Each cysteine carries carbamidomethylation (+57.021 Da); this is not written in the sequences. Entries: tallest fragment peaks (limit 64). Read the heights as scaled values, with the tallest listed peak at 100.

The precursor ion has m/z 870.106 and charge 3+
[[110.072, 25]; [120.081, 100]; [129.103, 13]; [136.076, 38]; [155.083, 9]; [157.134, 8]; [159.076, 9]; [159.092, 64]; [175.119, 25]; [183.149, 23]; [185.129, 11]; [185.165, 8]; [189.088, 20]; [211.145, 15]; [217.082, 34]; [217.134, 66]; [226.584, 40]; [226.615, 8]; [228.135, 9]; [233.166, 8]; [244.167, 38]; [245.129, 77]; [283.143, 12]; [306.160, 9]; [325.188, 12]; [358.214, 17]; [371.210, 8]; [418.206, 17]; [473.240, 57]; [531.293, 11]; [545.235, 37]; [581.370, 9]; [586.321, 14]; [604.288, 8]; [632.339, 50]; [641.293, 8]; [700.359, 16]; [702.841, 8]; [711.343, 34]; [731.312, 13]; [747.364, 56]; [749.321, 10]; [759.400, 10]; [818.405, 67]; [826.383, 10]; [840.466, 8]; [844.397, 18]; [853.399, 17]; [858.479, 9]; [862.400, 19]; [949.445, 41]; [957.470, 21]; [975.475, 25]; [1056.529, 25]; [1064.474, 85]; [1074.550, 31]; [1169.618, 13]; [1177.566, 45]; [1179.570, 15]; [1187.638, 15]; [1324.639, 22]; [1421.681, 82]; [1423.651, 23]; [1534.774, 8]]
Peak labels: y1 175.119, y3 418.206, y4 531.293, y5 632.339, y6 747.364, y7 818.405, y8 949.445, y9 1064.474, y10 1177.566, y11 1324.639, y12 1421.681, y12^2+ 711.343, y13 1534.774, b2 217.082, b8 749.321, b9 862.400, b10 975.475, b11 1074.550, b12 1187.638, b8-H2O 731.312, b9-H2O 844.397, b10-H2O 957.470, b11-H2O 1056.529, b12-H2O 1169.618, a2 189.088, int. GP 155.083, int. GT 159.076, int. IP-CO 183.149, int. IP 211.145, int. PF-CO 217.134, int. LN 228.135, int. PF 245.129, int. IPF 358.214, int. PFID 473.240, int. PGTLLV 581.370, Imm-F 120.081, Imm-Y 136.076
First choice: SEYGGPGTLLVIPFIDMADTLNER
How sure: 0.99
Source protein: Protein PLASTID REDOX INSENSITIVE 2, chloroplastic (PRIN2, Q9XIK0) | Neutral mass: 2607.296 Da | Order taken from the database: S1-E2, Y3-T8, N22-E23

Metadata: The sample is from Arabidopsis thaliana. Sample conditions: strain: Col-0; genotype: wild type; treatment: 15N metabolic labelling. The digestion used trypsin. Measured on Orbitrap Exploris 240 (HCD).